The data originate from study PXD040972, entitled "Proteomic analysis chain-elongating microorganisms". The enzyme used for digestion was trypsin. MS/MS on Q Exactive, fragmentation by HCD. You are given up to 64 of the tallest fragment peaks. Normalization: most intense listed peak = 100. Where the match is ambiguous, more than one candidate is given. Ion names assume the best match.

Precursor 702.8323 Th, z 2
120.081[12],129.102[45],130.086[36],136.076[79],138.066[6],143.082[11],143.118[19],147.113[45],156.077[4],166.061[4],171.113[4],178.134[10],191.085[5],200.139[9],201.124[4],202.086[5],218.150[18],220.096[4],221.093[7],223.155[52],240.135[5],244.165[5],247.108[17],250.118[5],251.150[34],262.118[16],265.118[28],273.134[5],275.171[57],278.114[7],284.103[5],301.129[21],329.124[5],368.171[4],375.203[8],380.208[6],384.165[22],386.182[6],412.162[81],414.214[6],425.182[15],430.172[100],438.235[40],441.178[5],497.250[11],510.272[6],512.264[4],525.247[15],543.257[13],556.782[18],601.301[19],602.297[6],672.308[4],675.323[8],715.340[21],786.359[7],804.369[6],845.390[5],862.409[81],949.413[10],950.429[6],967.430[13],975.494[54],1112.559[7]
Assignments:
y1 +K: 147.113
y2 +A: 218.150
y3 +G: 275.171
y4 +Y: 438.235
y5 +Y: 601.301
y6 +N: 715.340
y7 +F: 862.409
y8 +I: 975.494
y9 +H: 1112.559
y9++: 556.782
b3 +EYH: 430.172
b4 +I: 543.257
b6 +FN: 804.369
b7 +Y: 967.430
y1-H2O: 129.102
y1-NH3: 130.086
y2-H2O: 200.139
y2-NH3: 201.124
y7-NH3: 845.390
b3-H2O: 412.162
b4-H2O: 525.247
b5-H2O: 672.308
b6-H2O: 786.359
b7-H2O: 949.413
a2: 265.118
internal YG: 221.093
internal HI-CO: 223.155
internal NY-CO: 250.118
internal HI: 251.150
internal FN: 262.118
internal YH-CO: 273.134
internal NY: 278.114
internal YH: 301.129
internal IFN: 375.203
internal YHI: 414.214
internal FNY: 425.182
internal NYY: 441.178
internal HIFN: 512.264
imm. F: 120.081
imm. Y: 136.076
Candidate: EYHIFNYYGAK 0.99
Theoretical neutral mass: 1403.6510 Da
Mass error: -0.7 ppm
Matched intensity: 85%
Bond coverage: 9 of 10
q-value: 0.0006
Residues whose order the peaks leave open: E1-Y2